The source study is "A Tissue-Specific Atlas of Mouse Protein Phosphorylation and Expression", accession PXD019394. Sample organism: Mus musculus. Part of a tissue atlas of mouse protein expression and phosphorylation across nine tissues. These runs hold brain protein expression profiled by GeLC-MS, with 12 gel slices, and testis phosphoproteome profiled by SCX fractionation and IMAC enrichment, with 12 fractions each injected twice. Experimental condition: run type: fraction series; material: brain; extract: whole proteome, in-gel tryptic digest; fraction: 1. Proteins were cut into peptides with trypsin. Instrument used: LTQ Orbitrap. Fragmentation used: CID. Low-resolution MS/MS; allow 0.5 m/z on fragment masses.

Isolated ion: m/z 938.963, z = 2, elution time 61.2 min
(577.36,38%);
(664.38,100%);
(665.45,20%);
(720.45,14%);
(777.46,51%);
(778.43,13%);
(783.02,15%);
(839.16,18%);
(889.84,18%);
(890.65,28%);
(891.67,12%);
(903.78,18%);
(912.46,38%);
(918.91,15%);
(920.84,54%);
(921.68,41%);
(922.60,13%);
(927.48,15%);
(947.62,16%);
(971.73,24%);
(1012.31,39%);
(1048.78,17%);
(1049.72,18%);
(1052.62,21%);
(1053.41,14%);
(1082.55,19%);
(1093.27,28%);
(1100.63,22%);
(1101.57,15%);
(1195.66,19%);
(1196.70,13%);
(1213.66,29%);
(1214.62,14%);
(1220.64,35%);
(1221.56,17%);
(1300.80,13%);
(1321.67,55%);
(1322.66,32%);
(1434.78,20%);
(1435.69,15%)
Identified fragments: 577.36: y5, 664.38: y6 +S, 777.46: y7 +L, 890.65: y8 +L, 947.62: y9 +G, 1220.64: y11 +D(+57.02)T, 1321.67: y12 +T, 1434.78: y13 +L, 839.16: y15++ +LE, 1100.63: b10, 1213.66: b11 +L, 1300.80: b12 +S, 912.46: b8-H2O, 1082.55: b10-H2O, 1195.66: b11-H2O, 665.45: y6 M+1, 778.43: y7 M+1, 891.67: y8 M+1, 1101.57: b10 M+1, 1196.70: b11-H2O M+1, 1214.62: b11 M+1, 1221.56: y11 M+1, 1322.66: y12 M+1, 1435.69: y13 M+1
ID: EALELTD(+57.02)TGLLSGSEER
Match probability: 0.90
Cleavages seen: 9 of 16
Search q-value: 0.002
Protein: Cytoplasmic dynein 1 heavy chain 1 (Dync1h1, Q9JHU4)
Protein positions: 1300-1316
Protein's organism: Mus musculus
Precursor neutral mass: 1875.911 Da